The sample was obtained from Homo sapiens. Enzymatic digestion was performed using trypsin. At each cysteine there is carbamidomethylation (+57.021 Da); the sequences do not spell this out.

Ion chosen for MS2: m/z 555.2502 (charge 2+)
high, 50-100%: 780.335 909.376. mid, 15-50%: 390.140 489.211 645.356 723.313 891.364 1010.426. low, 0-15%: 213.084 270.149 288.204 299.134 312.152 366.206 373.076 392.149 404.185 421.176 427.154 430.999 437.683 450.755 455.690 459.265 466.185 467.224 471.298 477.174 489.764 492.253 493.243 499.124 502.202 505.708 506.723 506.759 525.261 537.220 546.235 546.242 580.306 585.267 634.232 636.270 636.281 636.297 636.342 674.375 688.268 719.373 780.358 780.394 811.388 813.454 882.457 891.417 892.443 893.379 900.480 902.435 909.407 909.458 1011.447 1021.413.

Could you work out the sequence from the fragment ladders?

The precursor appears at m/z 555.2502 with charge 2+; its neutral mass is 1108.486 Da.

Starting from water plus a proton (19.018), the y series reads from the C-terminus:
y? 390.140: +371.122 = a stretch of undetermined residues
y? 489.211: +99.071 = V
y? 636.281: +147.070 = F
y? 723.313: +87.032 = S
y? 780.335: +57.022 = G
y? 909.376: +129.041 = E
y? 1010.426: +101.050 = T
What is left from the last y ion to MH+: 99.07 = V

Result: VTEGSFV<gap 371.122>, incomplete where a mass is shown.

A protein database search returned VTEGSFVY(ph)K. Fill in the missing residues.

371.122 = Y(ph)K (calculated 371.125)
Its calculated mass is 1108.484 Da, and the precursor gives 1108.486.

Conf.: very strong
Peak labels: 312.152 b3-H2O, 390.140 y2, 489.211 y3, 546.242 p-H2O 2+, 636.281 y4, 723.313 y5, 780.335 y6, 891.364 y7-H2O, 909.376 y7, 1010.426 y8